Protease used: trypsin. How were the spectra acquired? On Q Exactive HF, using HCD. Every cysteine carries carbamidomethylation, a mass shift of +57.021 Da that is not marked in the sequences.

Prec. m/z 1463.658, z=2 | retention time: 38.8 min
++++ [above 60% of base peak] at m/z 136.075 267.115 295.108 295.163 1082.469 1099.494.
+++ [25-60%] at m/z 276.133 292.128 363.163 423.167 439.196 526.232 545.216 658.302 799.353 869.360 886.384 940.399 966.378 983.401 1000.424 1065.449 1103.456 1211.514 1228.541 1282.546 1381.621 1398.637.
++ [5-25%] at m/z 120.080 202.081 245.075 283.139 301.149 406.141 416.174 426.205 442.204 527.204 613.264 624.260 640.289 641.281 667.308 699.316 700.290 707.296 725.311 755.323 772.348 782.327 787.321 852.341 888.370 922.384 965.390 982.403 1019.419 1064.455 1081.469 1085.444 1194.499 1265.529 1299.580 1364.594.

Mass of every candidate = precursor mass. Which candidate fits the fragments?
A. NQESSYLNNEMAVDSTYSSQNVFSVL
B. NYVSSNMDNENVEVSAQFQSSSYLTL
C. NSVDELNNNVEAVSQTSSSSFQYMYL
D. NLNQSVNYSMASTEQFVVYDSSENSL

NSVDELNNNVEAVSQTSSSSFQYMYL, candidate C. b and y ions matched to peaks: 0 for A, 0 for B, 14 for C and 0 for D.

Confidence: very strong
Peaks accounted for:
295.163 y2 +YL
426.205 y3 +M
202.081 b2 +NS
301.149 b3 +V
416.174 b4 +D
545.216 b5 +E
658.302 b6 +L
772.348 b7 +N
886.384 b8 +N
1000.424 b9 +N
1099.494 b10 +V
1228.541 b11 +E
1299.580 b12 +A
1398.637 b13 +V
700.290 y5-17
1194.499 y10-18
283.139 b3-18
527.204 b5-18
640.289 b6-18
641.281 b6-17
755.323 b7-17
869.360 b8-17
982.403 b9-18
983.401 b9-17
1081.469 b10-18
1082.469 b10-17
1211.514 b11-17
1282.546 b12-17
1381.621 b13-17
245.075 int. DE
267.115 int. YM-28
276.133 int. FQ
292.128 int. QY
295.108 int. YM
363.163 int. SFQ
423.167 int. QYM
439.196 int. FQY
442.204 int. NNNV
120.080 imm(F)
136.075 imm(Y)